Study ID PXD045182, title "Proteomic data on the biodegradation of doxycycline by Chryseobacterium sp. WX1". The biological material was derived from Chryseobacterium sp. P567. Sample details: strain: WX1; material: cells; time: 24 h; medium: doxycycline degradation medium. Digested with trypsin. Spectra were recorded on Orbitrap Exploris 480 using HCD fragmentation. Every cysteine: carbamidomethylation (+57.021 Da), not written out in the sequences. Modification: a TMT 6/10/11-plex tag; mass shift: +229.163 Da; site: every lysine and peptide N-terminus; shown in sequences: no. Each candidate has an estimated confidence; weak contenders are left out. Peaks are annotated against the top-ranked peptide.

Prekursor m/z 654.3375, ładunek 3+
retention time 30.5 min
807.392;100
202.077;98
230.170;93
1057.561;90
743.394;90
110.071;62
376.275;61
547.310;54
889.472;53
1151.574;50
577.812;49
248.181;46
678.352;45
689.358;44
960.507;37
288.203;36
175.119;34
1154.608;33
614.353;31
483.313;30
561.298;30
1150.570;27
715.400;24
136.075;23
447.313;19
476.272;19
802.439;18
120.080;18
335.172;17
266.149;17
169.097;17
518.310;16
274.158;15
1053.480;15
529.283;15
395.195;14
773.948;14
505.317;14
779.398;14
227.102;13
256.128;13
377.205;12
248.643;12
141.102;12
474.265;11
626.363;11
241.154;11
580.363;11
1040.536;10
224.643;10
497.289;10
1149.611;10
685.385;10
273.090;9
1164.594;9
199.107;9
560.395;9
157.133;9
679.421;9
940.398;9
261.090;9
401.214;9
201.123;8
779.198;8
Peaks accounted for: y1 +R at 175.119 | y2 +I at 288.203 | y4 +GE at 474.265 | y5 +S at 561.298 | y6 +Q at 689.358 | y7 +L at 802.439 | y8 +S at 889.472 | y9 +A at 960.507 | y10 +P at 1057.561 | y10++ at 529.283 | y11 +P at 1154.608 | y11++ at 577.812 | b1 +M[Oxidation] at 377.205 | b2 +V at 476.272 | b3 +A at 547.310 | b4 +M at 678.352 | b5 +E at 807.392 | y10-NH3 at 1040.536 | b3-CH4SO at 483.313 | b4-CH4SO at 614.353 | b5-CH4SO at 743.394 | a5 at 779.398 | int(PAS) at 256.128 | int(PPA) at 266.149 | int(EPPA) at 395.195 | intact tag at 230.170
Proposed peptide: M[Oxidation]VAMEPPASLQSGEIR (confidence 99%)
Modifications: oxidation on M1; Chemical formula: C80[13C]4H142N21[15N]O27S2; Calculated monoisotopic mass: 1959.9961 Da; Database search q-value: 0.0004; Source protein: Glucose-6-phosphate 1-dehydrogenase (zwf, A0A411DHJ7)